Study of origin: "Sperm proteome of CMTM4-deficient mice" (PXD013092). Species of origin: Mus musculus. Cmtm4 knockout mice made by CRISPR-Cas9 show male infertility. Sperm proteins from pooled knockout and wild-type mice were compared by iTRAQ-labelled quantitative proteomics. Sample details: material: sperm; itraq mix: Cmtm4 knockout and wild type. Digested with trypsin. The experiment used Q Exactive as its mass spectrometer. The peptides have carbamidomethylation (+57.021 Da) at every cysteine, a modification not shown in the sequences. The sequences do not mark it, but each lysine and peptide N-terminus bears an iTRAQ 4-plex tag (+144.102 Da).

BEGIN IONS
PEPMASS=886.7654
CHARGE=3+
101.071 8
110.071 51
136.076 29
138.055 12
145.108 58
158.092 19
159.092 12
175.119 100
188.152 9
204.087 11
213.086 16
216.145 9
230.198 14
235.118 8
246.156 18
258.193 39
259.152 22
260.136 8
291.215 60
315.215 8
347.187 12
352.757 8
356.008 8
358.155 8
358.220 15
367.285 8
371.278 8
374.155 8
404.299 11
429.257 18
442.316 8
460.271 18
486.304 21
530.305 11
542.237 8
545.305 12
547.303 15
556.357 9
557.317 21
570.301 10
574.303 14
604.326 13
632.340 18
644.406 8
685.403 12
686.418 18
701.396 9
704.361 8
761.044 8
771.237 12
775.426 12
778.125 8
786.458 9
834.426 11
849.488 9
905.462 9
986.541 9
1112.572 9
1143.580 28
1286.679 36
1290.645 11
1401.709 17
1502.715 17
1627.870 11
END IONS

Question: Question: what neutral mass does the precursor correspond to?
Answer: 2657.274 Da, found by subtracting 1.00728 from the m/z and multiplying the difference by 3.

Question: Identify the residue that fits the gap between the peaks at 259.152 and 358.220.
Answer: Observed difference: 99.068. Matching residue: valine (V). Residue mass: 99.068.

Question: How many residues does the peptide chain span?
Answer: Length: 21 residues.

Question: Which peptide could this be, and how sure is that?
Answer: NVAQYNANHPDFPMQIEQLER
Confidence: 0.99

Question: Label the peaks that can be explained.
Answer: 101.071: imm(Q), 110.071: imm(H), 136.076: imm(Y), 145.108: whole tag, 158.092: y1-NH3+, 175.119: y1+, 259.152: b1+, 358.220: b2+, 429.257: b3+, 545.305: y4+, 557.317: b4+, 834.426: b6+, 905.462: b7+, 1143.580: y9+, 1290.645: y10+, 1502.715: y12+

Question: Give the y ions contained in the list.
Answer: y1, y4, y9, y10 and y12.